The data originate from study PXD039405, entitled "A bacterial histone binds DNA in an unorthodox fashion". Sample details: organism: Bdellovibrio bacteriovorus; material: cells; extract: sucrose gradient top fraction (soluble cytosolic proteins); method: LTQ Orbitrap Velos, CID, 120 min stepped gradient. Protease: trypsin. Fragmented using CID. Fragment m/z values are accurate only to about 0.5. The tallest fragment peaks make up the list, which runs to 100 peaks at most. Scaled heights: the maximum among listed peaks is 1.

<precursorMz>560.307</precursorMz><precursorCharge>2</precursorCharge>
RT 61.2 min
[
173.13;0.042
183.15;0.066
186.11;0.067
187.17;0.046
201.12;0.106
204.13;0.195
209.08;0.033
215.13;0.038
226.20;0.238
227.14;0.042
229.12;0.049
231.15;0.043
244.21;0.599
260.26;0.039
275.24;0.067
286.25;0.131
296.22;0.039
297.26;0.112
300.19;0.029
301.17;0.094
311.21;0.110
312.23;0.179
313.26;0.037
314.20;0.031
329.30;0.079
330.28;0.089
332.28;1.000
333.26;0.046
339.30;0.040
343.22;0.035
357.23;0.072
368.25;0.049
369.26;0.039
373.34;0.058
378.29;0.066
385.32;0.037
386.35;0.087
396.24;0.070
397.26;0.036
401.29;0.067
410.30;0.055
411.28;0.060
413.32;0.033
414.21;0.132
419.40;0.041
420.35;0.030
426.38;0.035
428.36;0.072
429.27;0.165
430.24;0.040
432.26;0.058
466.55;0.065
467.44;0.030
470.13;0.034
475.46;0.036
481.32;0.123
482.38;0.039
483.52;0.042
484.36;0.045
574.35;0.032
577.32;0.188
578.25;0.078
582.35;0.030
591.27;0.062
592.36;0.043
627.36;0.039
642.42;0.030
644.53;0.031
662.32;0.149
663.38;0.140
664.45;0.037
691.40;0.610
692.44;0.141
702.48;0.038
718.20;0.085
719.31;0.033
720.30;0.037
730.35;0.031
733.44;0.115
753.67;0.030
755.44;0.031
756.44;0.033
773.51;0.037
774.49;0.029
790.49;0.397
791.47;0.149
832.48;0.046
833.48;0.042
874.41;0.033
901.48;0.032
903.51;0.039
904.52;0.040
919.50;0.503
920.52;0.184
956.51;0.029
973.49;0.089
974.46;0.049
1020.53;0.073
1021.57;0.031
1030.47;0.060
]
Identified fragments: 173.13 a(2); 183.15 b(2)-H2O; 201.12 b(2); 260.26 y(2); 312.23 b(3)-H2O; 330.28 b(3); 373.34 y(3); 401.29 a(4); 411.28 b(4)-H2O; 429.27 b(4); 430.24 b(4) isotope; 577.32 y(5); 578.25 y(5) isotope; 582.35 b(6)-H2O; 691.40 y(6); 692.44 y(6) isotope; 730.35 b(7)-NH3; 790.49 y(7); 791.47 y(7) isotope; 901.48 y(8)-H2O; 919.50 y(8); 920.52 y(8) isotope; 956.51 b(9)-NH3; 973.49 b(9); 974.46 b(9) isotope; 1020.53 y(9); 1021.57 y(9) isotope
Peptide candidates: {"VTEVNGM[Oxidation]LIK": "very high"}
Intensity explained: 38%
Bond coverage: 8 of 9
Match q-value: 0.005
Source protein: EscN/YscN/HrcN family type III secretion system ATPase (fliI, A0A150WV79)
Location: 27-36
Measured neutral mass: 1118.599 Da